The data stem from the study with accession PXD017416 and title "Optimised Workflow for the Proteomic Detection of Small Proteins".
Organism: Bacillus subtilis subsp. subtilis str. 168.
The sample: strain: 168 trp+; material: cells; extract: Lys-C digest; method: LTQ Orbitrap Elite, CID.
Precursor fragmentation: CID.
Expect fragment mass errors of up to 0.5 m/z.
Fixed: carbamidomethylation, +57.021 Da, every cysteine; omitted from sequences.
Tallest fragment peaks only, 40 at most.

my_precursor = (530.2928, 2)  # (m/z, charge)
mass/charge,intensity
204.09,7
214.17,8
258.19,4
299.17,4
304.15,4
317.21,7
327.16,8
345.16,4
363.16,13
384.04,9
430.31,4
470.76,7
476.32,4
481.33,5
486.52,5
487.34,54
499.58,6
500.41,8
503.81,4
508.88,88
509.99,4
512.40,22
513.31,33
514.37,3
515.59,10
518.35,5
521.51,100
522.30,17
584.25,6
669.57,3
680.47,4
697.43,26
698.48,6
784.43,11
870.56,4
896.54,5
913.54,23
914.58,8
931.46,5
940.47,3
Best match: [Carbamyl]-ALREAISEK
Reliability: more likely than not, 80%
Ion assignments: 363.16 = y3, 476.32 = y4, 513.31 = b4, 584.25 = b5, 697.43 = b6, 784.43 = b7, 913.54 = b8, 258.19 = y2-H2O, 345.16 = y3-H2O, 680.47 = b6-NH3, 896.54 = b8-NH3, 521.51 = prec-H2O^2, 514.37 = b4 M+1, 698.48 = b6 M+1, 914.58 = b8 M+1